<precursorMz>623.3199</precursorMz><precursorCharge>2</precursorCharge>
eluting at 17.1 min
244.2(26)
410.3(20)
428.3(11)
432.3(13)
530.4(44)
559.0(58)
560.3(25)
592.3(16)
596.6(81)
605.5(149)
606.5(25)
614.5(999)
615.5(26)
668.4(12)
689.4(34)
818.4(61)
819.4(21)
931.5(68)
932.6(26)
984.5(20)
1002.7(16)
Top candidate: EGKLEEQSTPK
Reliability: 99%
Next best: none found
Chemical formula: C52H88N14O21; Theoretical neutral mass: 1244.6248 Da; Precursor error: +0.3 ppm; Share of listed intensity explained: 81%; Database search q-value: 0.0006
Assigned peaks:
244.2(26) (y2+)
410.3(20) (b4-H2O+)
428.3(11) (n/a)
432.3(13) (y4+)
530.4(44) (y9++)
559.0(58) (y10++)
560.3(25) (y5+)
592.3(16) (n/a)
596.6(81) (n/a)
605.5(149) (n/a)
606.5(25) (n/a)
614.5(999) (precursor-H2O++)
615.5(26) (n/a)
668.4(12) (b6-H2O+)
689.4(34) (y6+)
818.4(61) (y7+)
819.4(21) (y7+ 13C)
931.5(68) (y8+)
932.6(26) (y8+ 13C)
984.5(20) (b9-H2O+)
1002.7(16) (n/a)

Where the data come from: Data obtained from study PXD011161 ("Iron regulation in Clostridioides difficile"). The sample was obtained from Clostridioides difficile 050-P50-2011. Conditions of this sample: material: cells (cytoplasmic proteome); genotype: wild type; treatment: low iron; dose: 0.2 µM iron; time: exponential growth phase; medium: Clostridium difficile minimal medium (CDMM). Cleavage enzyme: trypsin. How were the spectra acquired? On LTQ Orbitrap Elite, using CID. Fragment tolerance: 0.5 m/z.